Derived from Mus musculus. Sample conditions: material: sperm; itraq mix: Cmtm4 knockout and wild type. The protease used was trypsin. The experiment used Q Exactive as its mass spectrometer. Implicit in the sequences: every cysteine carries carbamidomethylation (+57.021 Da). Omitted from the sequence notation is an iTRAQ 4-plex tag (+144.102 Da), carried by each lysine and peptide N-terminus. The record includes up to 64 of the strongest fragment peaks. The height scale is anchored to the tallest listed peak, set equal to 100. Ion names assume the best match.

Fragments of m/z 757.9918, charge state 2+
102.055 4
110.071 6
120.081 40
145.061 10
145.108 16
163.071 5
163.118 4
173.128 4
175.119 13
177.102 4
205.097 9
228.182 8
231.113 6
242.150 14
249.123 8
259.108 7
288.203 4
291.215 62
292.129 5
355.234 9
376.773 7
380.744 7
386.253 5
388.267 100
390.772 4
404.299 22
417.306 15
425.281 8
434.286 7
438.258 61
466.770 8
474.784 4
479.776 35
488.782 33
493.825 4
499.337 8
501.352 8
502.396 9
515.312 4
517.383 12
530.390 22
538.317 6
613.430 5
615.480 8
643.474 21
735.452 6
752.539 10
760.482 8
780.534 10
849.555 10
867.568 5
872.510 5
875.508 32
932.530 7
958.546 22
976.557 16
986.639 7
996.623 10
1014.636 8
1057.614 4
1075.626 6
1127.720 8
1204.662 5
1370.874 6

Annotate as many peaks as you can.
y1 +K = 291.215, y2 +P = 388.267, y3 +L = 501.352, y5 +SF = 735.452, y6 +H = 872.510, b1 +K = 417.306, b2 +L = 530.390, b3 +L = 643.474, b4 +H = 780.534, b4(2+) = 390.772, b5 +S = 867.568, b5(2+) = 434.286, b6 +F = 1014.636, b7 +L = 1127.720, b5-18 = 849.555, b5-18(2+) = 425.281, b6-18 = 996.623, a2 = 502.396, a3 = 615.480, a4 = 752.539, a6 = 986.639, imm(H) = 110.071, imm(F) = 120.081, whole tag = 145.108

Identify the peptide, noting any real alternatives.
{"KLLHSFLPK": 0.99}

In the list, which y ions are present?
y1, y2, y3, y5 and y6.

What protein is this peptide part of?
Acyl-coenzyme A thioesterase 9, mitochondrial (Acot9, Q9R0X4), residues 64 to 72; number of other genes with the same peptide: 1.

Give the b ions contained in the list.
b1, b2, b3, b4, b5, b6 and b7.

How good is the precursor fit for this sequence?
With a calculated m/z of 757.9928, the error comes to -1.3 ppm.